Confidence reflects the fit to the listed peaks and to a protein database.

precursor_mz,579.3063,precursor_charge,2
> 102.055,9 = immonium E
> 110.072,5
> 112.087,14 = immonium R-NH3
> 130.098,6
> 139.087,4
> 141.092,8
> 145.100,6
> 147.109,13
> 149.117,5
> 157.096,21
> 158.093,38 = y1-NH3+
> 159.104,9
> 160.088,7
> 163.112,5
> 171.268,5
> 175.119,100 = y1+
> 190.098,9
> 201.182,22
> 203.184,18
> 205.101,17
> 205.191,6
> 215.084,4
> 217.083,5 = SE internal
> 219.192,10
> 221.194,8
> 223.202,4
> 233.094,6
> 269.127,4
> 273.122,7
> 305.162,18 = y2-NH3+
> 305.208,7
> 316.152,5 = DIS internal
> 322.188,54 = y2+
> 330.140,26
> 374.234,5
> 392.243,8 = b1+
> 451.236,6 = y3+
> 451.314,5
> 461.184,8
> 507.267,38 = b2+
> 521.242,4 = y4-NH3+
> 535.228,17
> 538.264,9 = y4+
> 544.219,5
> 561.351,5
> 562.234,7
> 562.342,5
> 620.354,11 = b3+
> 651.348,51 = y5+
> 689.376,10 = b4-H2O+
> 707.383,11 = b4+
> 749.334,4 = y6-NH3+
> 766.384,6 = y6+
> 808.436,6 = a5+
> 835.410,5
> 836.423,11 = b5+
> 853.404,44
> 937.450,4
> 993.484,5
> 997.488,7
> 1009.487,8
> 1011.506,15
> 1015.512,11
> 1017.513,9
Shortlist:
1) [iTRAQ8plex]-SDISEFR	leaning
2) [iTRAQ8plex]-SDLSEFR	doubtful
Leucine and isoleucine cannot be told apart here.
Neutral mass: 1156.598 Da

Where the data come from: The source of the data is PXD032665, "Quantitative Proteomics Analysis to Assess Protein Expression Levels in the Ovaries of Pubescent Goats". Sample organism: Capra hircus. Conditions of this sample: strain: Anhui white goat; material: ovary; itraq mix: prepubertal and pubertal ovaries. For digestion, trypsin was used. Acquisition was done on Q Exactive HF.